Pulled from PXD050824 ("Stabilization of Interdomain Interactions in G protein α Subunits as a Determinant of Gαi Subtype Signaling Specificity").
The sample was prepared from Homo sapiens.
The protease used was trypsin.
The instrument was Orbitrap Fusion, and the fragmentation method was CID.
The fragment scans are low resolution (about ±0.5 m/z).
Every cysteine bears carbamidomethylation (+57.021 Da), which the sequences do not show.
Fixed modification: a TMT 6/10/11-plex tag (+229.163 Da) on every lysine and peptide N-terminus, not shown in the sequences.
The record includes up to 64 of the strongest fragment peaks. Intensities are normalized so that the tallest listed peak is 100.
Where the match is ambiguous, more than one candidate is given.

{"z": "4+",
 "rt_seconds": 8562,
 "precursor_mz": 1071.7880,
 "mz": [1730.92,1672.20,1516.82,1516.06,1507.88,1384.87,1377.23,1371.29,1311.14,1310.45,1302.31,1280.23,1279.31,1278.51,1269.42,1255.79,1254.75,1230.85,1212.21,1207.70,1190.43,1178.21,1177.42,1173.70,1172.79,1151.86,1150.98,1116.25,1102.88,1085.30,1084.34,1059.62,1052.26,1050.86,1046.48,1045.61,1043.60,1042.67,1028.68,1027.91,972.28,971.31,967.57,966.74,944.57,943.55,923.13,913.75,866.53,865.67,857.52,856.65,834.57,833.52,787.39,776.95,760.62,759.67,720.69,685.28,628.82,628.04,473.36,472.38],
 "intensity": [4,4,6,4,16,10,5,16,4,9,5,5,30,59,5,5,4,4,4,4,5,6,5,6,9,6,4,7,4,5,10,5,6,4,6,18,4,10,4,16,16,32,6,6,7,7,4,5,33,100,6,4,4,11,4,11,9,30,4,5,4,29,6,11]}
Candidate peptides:
#1 IMRPTDVPDQGLLCDLLWSDPDKDVLGWGENDR - almost certain, 99%
Mass error: -3.9 ppm; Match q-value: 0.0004; From protein: Serine/threonine-protein phosphatase PP1-gamma catalytic subunit (PPP1CC, P36873); Organism: Homo sapiens; Precursor neutral mass: 4283.123 Da
Fragment annotation: b6^2 (472.38); b9^2 (628.04); b11^2 (720.69); y11^2 (759.67); b12^2 (776.95); y7 (833.52); y7+i (834.57); y13^2 (865.67); b14^2 (913.75); y14^2 (923.13); b6 (943.55); y15^2 (966.74); b15^2 (971.31); b16^2 (1027.91); b7 (1042.67); b7+i (1043.60); y9 (1045.61); y9+i (1046.48); y16^2 (1059.62); b17^2 (1084.34); y17^2 (1116.25); y18^2 (1172.79); b18^2 (1177.42); b9 (1254.75); b20^2 (1278.51); y20^2 (1310.45); y24^2 (1516.06)